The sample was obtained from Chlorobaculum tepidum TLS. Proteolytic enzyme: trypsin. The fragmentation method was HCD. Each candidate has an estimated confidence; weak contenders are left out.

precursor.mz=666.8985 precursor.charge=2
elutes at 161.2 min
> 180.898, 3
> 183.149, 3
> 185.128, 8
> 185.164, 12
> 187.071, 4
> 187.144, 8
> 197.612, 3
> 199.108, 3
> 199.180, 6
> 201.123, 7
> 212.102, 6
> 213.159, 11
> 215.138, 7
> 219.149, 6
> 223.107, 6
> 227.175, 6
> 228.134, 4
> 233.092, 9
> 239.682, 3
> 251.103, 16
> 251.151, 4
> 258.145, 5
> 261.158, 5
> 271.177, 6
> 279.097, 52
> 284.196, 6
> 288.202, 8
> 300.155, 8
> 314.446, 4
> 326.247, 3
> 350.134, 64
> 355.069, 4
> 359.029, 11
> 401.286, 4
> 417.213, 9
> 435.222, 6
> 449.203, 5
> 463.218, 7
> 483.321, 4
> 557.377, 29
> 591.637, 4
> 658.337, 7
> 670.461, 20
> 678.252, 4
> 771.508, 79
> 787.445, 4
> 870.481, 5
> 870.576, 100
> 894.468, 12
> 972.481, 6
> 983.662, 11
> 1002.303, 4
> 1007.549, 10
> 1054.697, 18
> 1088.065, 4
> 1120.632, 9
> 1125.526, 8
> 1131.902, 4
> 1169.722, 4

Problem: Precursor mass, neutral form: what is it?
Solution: 1331.782 Da, where the mass equals 2 times (m/z − 1.00728).

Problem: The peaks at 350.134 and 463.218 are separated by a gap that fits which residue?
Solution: The distance between the peaks is 113.084, which fits the residue mass of leucine or isoleucine (L/I), 113.084.

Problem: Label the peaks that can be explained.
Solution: y2 +IR = 288.202; y3 +I = 401.286; y5 +GV = 557.377; y6 +L = 670.461; y7 +T = 771.508; y8 +V = 870.576; y9 +I = 983.662; y10 +A = 1054.697; y11 +D = 1169.722; b2 +YD = 279.097; b3 +A = 350.134; b4 +I = 463.218; y2-NH3 = 271.177; a2 = 251.103; a4 = 435.222; AI internal = 185.128; IV-CO internal = 185.164; DA internal = 187.071; TL-CO internal = 187.144; II-CO internal = 199.180; VT internal = 201.123; IV internal = 213.159; TL internal = 215.138; II internal = 227.175; AIV internal = 284.196; DAI internal = 300.155

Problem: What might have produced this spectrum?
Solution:
1) YDAIVTLGVIIR: 0.99

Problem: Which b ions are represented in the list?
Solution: b2, b3 and b4.

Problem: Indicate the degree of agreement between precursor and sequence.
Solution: Compared with the calculated m/z (666.8979), the error amounts to +0.9 ppm.

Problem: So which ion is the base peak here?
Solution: Peak at m/z 870.576, assigned y8: the last 8 residues (VTLGVIIR), charge 1+.

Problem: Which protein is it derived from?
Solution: 6,7-dimethyl-8-ribityllumazine synthase (ribH, Q8KAW4), residues 74 to 85.